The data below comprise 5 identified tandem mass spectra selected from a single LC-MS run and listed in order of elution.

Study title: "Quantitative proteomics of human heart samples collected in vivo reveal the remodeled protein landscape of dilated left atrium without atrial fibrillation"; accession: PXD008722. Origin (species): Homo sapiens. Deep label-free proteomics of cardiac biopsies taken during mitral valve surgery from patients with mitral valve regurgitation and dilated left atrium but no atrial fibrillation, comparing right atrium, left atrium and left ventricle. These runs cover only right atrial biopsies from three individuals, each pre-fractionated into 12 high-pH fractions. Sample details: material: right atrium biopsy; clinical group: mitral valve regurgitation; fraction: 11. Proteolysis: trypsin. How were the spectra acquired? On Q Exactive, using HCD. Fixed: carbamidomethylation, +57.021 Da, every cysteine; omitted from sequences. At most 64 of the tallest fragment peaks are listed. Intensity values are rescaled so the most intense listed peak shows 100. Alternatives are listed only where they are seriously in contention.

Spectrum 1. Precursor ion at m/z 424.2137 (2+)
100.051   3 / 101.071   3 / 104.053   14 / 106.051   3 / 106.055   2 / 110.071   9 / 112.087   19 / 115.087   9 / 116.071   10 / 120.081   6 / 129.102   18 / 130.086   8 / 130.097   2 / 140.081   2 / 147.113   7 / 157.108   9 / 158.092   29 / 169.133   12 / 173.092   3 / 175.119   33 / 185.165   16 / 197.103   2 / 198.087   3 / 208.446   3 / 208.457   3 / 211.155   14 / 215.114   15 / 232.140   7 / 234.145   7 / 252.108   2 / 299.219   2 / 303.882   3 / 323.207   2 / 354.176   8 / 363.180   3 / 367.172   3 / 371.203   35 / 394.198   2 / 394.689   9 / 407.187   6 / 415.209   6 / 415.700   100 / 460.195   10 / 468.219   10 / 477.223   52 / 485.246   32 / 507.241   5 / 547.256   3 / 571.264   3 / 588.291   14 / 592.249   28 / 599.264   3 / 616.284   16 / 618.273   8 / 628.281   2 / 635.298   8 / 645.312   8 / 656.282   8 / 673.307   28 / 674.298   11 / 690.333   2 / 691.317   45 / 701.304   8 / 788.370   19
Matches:
#1 RVDNMGR (0.99)
Precursor mass error: -0.2 ppm | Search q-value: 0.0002 | Taxon: Homo sapiens | Observed mass: 846.413 Da
Fragment assignments:
100.051   3 none / 101.071   3 none / 104.053   14 Imm-M / 106.051   3 none / 106.055   2 none / 110.071   9 none / 112.087   19 Imm-R-NH3 / 115.087   9 none / 116.071   10 none / 120.081   6 none / 129.102   18 none / 130.086   8 none / 130.097   2 none / 140.081   2 none / 147.113   7 none / 157.108   9 y1-H2O / 158.092   29 y1-NH3 / 169.133   12 none / 173.092   3 none / 175.119   33 y1 / 185.165   16 none / 197.103   2 none / 198.087   3 none / 208.446   3 none / 208.457   3 none / 211.155   14 none / 215.114   15 y2-NH3 / 232.140   7 y2 / 234.145   7 none / 252.108   2 none / 299.219   2 none / 303.882   3 none / 323.207   2 none / 354.176   8 b3-NH3 / 363.180   3 y3 / 367.172   3 none / 371.203   35 b3 / 394.198   2 none / 394.689   9 none / 407.187   6 none / 415.209   6 parent-H2O 2+ / 415.700   100 parent-NH3 2+ / 460.195   10 y4-NH3 / 468.219   10 b4-NH3 / 477.223   52 y4 / 485.246   32 b4 / 507.241   5 none / 547.256   3 none / 571.264   3 none / 588.291   14 a5 / 592.249   28 y5 / 599.264   3 b5-NH3 / 616.284   16 b5 / 618.273   8 none / 628.281   2 none / 635.298   8 none / 645.312   8 a6 / 656.282   8 b6-NH3 / 673.307   28 b6 / 674.298   11 y6-NH3 / 690.333   2 none / 691.317   45 y6 / 701.304   8 none / 788.370   19 none

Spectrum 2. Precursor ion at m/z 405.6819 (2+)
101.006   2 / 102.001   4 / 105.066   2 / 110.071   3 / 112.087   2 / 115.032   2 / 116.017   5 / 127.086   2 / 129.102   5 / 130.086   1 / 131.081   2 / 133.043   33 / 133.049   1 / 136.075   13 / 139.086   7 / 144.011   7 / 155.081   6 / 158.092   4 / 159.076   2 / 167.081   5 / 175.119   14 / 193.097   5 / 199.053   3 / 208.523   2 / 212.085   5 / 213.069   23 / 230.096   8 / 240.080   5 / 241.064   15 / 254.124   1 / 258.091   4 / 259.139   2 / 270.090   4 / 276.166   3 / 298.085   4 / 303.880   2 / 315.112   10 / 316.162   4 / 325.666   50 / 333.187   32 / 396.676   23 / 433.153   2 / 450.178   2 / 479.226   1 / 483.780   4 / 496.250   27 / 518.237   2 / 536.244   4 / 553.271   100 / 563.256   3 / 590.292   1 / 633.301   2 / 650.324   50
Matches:
#1 CPGYGTR (0.99)
Precursor mass error: +0.3 ppm | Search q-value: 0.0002 | Taxon: Homo sapiens | Observed mass: 809.349 Da
Fragment assignments:
101.006   2 none / 102.001   4 none / 105.066   2 none / 110.071   3 none / 112.087   2 Imm-R-NH3 / 115.032   2 none / 116.017   5 none / 127.086   2 int(PG-CO) / 129.102   5 none / 130.086   1 none / 131.081   2 int(GT-CO) / 133.043   33 a1 / 133.049   1 none / 136.075   13 Imm-Y / 139.086   7 none / 144.011   7 none / 155.081   6 int(PG) / 158.092   4 y1-NH3 / 159.076   2 int(GT) / 167.081   5 none / 175.119   14 y1 / 193.097   5 none / 199.053   3 none / 208.523   2 none / 212.085   5 none / 213.069   23 none / 230.096   8 a2 / 240.080   5 b2-H2O / 241.064   15 none / 254.124   1 none / 258.091   4 b2 / 259.139   2 y2-NH3 / 270.090   4 none / 276.166   3 y2 / 298.085   4 none / 303.880   2 none / 315.112   10 b3 / 316.162   4 y3-NH3 / 325.666   50 y6 2+ / 333.187   32 y3 / 396.676   23 parent-H2O 2+ / 433.153   2 none / 450.178   2 none / 479.226   1 y4-NH3 / 483.780   4 none / 496.250   27 y4 / 518.237   2 none / 536.244   4 y5-NH3 / 553.271   100 y5 / 563.256   3 none / 590.292   1 none / 633.301   2 y6-NH3 / 650.324   50 y6

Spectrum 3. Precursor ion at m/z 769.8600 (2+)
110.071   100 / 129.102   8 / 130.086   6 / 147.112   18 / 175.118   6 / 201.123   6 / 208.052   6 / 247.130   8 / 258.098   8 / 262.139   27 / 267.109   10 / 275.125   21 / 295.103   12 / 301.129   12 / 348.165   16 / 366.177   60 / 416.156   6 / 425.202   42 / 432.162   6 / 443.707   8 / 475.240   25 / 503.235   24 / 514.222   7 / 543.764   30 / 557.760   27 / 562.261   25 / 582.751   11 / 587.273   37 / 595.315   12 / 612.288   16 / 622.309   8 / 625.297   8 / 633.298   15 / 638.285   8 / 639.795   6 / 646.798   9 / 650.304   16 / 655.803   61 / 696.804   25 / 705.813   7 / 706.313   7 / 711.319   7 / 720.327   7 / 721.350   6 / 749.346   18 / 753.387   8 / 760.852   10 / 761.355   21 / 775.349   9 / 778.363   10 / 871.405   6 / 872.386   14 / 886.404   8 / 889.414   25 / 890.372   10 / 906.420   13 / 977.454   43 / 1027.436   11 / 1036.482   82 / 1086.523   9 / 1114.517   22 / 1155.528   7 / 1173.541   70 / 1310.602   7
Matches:
#1 VEHHFQQAHYDK (0.99)
Precursor mass error: -0.5 ppm | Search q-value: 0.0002 | Taxon: Homo sapiens | Observed mass: 1537.705 Da
Fragment assignments:
110.071   100 Imm-H / 129.102   8 y1-H2O / 130.086   6 y1-NH3 / 147.112   18 y1 / 175.118   6 none / 201.123   6 a2 / 208.052   6 none / 247.130   8 int(HH-CO) / 258.098   8 none / 262.139   27 y2 / 267.109   10 int(EH) / 275.125   21 int(HH) / 295.103   12 none / 301.129   12 int(HY) / 348.165   16 b3-H2O / 366.177   60 b3 / 416.156   6 int(HYD) / 425.202   42 y3 / 432.162   6 none / 443.707   8 none / 475.240   25 a4 / 503.235   24 b4 / 514.222   7 none / 543.764   30 none / 557.760   27 b9 2+ / 562.261   25 y4 / 582.751   11 none / 587.273   37 y9 2+ / 595.315   12 none / 612.288   16 none / 622.309   8 a5 / 625.297   8 none / 633.298   15 y5 / 638.285   8 none / 639.795   6 none / 646.798   9 y10-H2O 2+ / 650.304   16 b5 / 655.803   61 y10 2+ / 696.804   25 b11 2+ / 705.813   7 none / 706.313   7 none / 711.319   7 y11-H2O 2+ / 720.327   7 y11 2+ / 721.350   6 none / 749.346   18 none / 753.387   8 none / 760.852   10 parent-H2O 2+ / 761.355   21 y6 / 775.349   9 none / 778.363   10 b6 / 871.405   6 y7-H2O / 872.386   14 y7-NH3 / 886.404   8 none / 889.414   25 y7 / 890.372   10 none / 906.420   13 b7 / 977.454   43 b8 / 1027.436   11 none / 1036.482   82 y8 / 1086.523   9 a9 / 1114.517   22 b9 / 1155.528   7 y9-H2O / 1173.541   70 y9 / 1310.602   7 y10

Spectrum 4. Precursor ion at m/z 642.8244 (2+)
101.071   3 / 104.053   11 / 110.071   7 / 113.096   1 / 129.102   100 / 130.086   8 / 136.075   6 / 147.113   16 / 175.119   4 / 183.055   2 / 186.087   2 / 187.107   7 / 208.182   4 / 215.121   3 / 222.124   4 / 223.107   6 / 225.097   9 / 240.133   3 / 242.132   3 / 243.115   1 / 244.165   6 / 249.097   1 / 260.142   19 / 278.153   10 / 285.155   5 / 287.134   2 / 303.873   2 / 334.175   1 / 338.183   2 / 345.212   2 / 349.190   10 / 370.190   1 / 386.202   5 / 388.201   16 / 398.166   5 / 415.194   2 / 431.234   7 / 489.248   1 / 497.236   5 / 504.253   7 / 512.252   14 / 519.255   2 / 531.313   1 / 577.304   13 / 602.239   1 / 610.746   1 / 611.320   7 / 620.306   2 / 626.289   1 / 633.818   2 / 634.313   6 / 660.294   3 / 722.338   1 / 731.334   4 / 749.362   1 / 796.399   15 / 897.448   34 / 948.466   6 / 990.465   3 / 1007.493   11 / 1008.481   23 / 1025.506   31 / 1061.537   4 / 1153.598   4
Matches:
#1 MKQTGQVYAMK (0.99)
Precursor mass error: -1.8 ppm | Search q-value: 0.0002 | Taxon: Homo sapiens | Observed mass: 1283.634 Da
Fragment assignments:
101.071   3 Imm-Q / 104.053   11 Imm-M / 110.071   7 none / 113.096   1 none / 129.102   100 y1-H2O / 130.086   8 y1-NH3 / 136.075   6 Imm-Y / 147.113   16 y1 / 175.119   4 none / 183.055   2 none / 186.087   2 int(GQ) / 187.107   7 none / 208.182   4 none / 215.121   3 none / 222.124   4 none / 223.107   6 none / 225.097   9 none / 240.133   3 none / 242.132   3 b2-H2O / 243.115   1 b2-NH3 / 244.165   6 none / 249.097   1 none / 260.142   19 b2 / 278.153   10 y2 / 285.155   5 int(GQV) / 287.134   2 int(QTG) / 303.873   2 none / 334.175   1 int(VYA) / 338.183   2 none / 345.212   2 none / 349.190   10 y3 / 370.190   1 y6 2+ / 386.202   5 int(TGQV) / 388.201   16 b3 / 398.166   5 none / 415.194   2 int(QTGQ) / 431.234   7 none / 489.248   1 b4 / 497.236   5 none / 504.253   7 b9 2+ / 512.252   14 y4 / 519.255   2 none / 531.313   1 none / 577.304   13 y10 2+ / 602.239   1 none / 610.746   1 none / 611.320   7 y5 / 620.306   2 none / 626.289   1 none / 633.818   2 parent-H2O 2+ / 634.313   6 parent-NH3 2+ / 660.294   3 none / 722.338   1 none / 731.334   4 none / 749.362   1 none / 796.399   15 y7 / 897.448   34 y8 / 948.466   6 none / 990.465   3 b9-NH3 / 1007.493   11 b9 / 1008.481   23 y9-NH3 / 1025.506   31 y9 / 1061.537   4 none / 1153.598   4 y10

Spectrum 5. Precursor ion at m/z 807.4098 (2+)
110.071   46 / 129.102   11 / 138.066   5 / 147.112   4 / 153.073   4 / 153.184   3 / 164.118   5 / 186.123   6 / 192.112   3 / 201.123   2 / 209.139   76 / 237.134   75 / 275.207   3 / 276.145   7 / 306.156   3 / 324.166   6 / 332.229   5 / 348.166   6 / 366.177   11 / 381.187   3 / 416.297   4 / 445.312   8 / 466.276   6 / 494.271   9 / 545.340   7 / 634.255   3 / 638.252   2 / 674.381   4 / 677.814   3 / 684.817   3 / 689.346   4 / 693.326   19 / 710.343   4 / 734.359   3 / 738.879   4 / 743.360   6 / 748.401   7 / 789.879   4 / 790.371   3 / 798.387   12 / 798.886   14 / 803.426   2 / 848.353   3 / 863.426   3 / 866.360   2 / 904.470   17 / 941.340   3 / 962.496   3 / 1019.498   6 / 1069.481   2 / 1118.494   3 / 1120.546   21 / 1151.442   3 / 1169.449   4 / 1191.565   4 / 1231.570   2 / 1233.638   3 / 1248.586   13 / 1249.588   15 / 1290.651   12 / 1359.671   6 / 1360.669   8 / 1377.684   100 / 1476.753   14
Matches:
#1 HVSGITDTEEERIK (0.99)
Precursor mass error: -0.4 ppm | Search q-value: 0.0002 | Taxon: Homo sapiens | Observed mass: 1612.805 Da
Fragment assignments:
110.071   46 Imm-H / 129.102   11 y1-H2O / 138.066   5 none / 147.112   4 y1 / 153.073   4 none / 153.184   3 none / 164.118   5 none / 186.123   6 none / 192.112   3 none / 201.123   2 none / 209.139   76 a2 / 237.134   75 b2 / 275.207   3 none / 276.145   7 none / 306.156   3 b3-H2O / 324.166   6 b3 / 332.229   5 none / 348.166   6 none / 366.177   11 none / 381.187   3 b4 / 416.297   4 y3 / 445.312   8 none / 466.276   6 a5 / 494.271   9 b5 / 545.340   7 y4 / 634.255   3 none / 638.252   2 none / 674.381   4 y5 / 677.814   3 b12 2+ / 684.817   3 none / 689.346   4 y12 2+ / 693.326   19 none / 710.343   4 b7 / 734.359   3 b13 2+ / 738.879   4 y13 2+ / 743.360   6 none / 748.401   7 none / 789.879   4 none / 790.371   3 none / 798.387   12 none / 798.886   14 none / 803.426   2 y6 / 848.353   3 none / 863.426   3 none / 866.360   2 none / 904.470   17 y7 / 941.340   3 none / 962.496   3 none / 1019.498   6 y8 / 1069.481   2 b10 / 1118.494   3 none / 1120.546   21 y9 / 1151.442   3 none / 1169.449   4 none / 1191.565   4 none / 1231.570   2 none / 1233.638   3 y10 / 1248.586   13 none / 1249.588   15 none / 1290.651   12 y11 / 1359.671   6 y12-H2O / 1360.669   8 y12-H2O 13C / 1377.684   100 y12 / 1476.753   14 y13